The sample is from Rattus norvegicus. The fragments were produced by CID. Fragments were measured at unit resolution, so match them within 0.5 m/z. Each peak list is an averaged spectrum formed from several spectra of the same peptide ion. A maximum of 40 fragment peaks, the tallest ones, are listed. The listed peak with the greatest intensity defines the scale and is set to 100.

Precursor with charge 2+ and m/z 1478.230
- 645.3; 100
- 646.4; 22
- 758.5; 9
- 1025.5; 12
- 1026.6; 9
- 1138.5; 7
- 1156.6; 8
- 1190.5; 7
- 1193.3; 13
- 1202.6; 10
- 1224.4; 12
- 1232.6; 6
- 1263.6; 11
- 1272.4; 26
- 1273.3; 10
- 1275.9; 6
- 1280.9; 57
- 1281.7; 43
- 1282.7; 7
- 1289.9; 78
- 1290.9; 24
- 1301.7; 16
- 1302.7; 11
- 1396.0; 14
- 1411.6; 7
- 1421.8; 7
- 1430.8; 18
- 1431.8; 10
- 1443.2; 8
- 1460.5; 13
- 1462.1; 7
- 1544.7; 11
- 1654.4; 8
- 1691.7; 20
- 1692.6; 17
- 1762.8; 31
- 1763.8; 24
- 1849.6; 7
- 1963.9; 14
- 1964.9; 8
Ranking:
1) FQSAVAALREEVENFASNFSLPGLPDF, probability 0.90
Mods: none
Chemical formula: C135H199N33O42
Monoisotopic mass: 2954.4450 Da
Order not fixed by the main ion series: F1-E11, S17-N18, F19-S20, P22-L24, P25-F27
Peaks accounted for: y(6) 645.3; y(7) 758.5; y(13) 1411.6; b(11) 1202.6; b(12) 1301.7; b(13) 1430.8; b(14) 1544.7; b(15) 1691.7; b(16) 1762.8; b(18) 1963.9; b(24)^2+ 1289.9; y(6) isotope 646.4; b(12) isotope 1302.7; b(13) isotope 1431.8; b(15) isotope 1692.6; b(16) isotope 1763.8; b(18) isotope 1964.9